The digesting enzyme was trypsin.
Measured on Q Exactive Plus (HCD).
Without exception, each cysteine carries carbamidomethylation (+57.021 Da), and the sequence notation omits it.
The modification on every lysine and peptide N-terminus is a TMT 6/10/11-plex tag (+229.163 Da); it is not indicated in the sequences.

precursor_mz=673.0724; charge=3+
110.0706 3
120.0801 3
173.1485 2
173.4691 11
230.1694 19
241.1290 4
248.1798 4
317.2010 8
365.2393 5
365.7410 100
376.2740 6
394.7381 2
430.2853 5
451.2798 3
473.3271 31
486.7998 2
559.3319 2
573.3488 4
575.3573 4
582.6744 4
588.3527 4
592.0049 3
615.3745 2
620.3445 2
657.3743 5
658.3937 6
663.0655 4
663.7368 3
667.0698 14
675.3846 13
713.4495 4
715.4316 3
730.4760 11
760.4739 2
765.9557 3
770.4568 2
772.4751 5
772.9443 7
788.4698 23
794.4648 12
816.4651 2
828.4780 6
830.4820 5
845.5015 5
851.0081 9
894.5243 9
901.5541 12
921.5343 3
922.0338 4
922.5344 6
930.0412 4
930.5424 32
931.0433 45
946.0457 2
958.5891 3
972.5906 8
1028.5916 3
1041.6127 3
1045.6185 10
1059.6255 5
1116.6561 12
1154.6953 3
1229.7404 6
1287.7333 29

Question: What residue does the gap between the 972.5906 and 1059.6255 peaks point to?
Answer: With a residue mass of 87.0320, serine (S) matches the gap of 87.0349.

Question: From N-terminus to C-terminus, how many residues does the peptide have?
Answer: It contains 15 residues.

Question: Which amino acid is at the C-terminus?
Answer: Lysine, i.e. K.

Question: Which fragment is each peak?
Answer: 376.2740 -> y1+ +K | 473.3271 -> y2+ +P | 730.4760 -> y4+ +TR | 365.7410 -> y4++ | 845.5015 -> y5+ +D | 958.5891 -> y6+ +I | 1045.6185 -> y7+ +S | 1116.6561 -> y8+ +A | 1229.7404 -> y9+ +L | 615.3745 -> y9++ | 715.4316 -> y11++ +SL | 765.9557 -> y12++ +T | 794.4648 -> y13++ +G | 851.0081 -> y14++ +L | 317.2010 -> b1+ +S | 430.2853 -> b2+ +L | 588.3527 -> b4+ +GT | 675.3846 -> b5+ +S | 788.4698 -> b6+ +L | 901.5541 -> b7+ +L | 972.5906 -> b8+ +A | 1059.6255 -> b9+ +S | 1287.7333 -> b11+ +ID | 772.9443 -> b13++ +TR | 713.4495 -> y4-NH3+ | 828.4780 -> y5-NH3+ | 1028.5916 -> y7-NH3+ | 657.3743 -> b5-H2O+ | 770.4568 -> b6-H2O+ | 1041.6127 -> b9-H2O+ | 1154.6953 -> b10-H2O+ | 760.4739 -> a6+ | 667.0698 -> prec-H2O+++ | 230.1694 -> tag ion

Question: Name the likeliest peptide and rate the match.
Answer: SLGTSLLASIDTRPK
Posterior probability: 0.99
Next best: none in contention

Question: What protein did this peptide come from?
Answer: Large ribosomal subunit protein mL45 (CTHT_0011970, G0S113, Chaetomium thermophilum), residues 176 to 190.